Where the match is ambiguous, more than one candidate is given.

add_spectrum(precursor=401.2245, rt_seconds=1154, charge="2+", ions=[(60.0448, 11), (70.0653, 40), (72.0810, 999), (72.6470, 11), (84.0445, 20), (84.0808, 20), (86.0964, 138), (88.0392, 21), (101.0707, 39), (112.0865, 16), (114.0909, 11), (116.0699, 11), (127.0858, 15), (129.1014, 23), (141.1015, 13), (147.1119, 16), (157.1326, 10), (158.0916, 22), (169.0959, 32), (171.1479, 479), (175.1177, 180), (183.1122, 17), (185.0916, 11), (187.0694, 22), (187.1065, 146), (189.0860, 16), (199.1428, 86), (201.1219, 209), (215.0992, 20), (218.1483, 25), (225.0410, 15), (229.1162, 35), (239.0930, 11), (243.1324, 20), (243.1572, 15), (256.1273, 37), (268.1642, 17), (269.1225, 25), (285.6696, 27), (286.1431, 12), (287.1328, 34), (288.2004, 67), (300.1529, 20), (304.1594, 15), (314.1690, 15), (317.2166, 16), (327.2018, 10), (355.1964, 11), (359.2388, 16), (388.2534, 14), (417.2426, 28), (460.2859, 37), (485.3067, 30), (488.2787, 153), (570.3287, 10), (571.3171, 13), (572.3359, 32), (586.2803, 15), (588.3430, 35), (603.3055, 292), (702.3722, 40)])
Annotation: 175.12 y1; 304.16 y2; 417.24 y3; 488.28 y4; 603.31 y5; 702.37 y6; 199.14 b2; 314.17 b3; 158.09 y1-NH3; 287.13 y2-NH3; 586.28 y5-NH3; 171.15 a2; 187.07 internal DA; 187.11 internal VD-CO; 215.10 internal VD; 243.13 internal LE; 300.15 internal DAL; 72.08 Imm-V; 84.04 Imm-E-H2O; 86.10 Imm-L/I; 88.04 Imm-D; 112.09 Imm-R-NH3
Best candidate: VVDALER
Confidence: firm, 99%
Runners-up: -
Chemical formula: C34H60N10O12
Theoretical neutral mass: 800.4392 Da
Mass error: -5.9 ppm
Bonds covered: 6 of 6
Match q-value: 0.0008
Protein: Precorrin-2 C(20)-methyltransferase (cobI, A0A0K2GAM2)
Taxon: Nitrospira moscoviensis
Observed mass: 800.434 Da

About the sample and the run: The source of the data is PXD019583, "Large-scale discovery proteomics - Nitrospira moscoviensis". Organism(s): Nitrospira moscoviensis. Sample details: run type: fraction series; strain: M-1; genome: NZ_CP011801.1; material: cells; medium: NOB mineral salts medium with nitrite; setting: membrane bioreactor, steady state; extract: soluble protein fraction, high pH reversed-phase fractionated; fraction: high pH fraction 1. Protein cleavage by trypsin. The mass spectrometer was Q Exactive.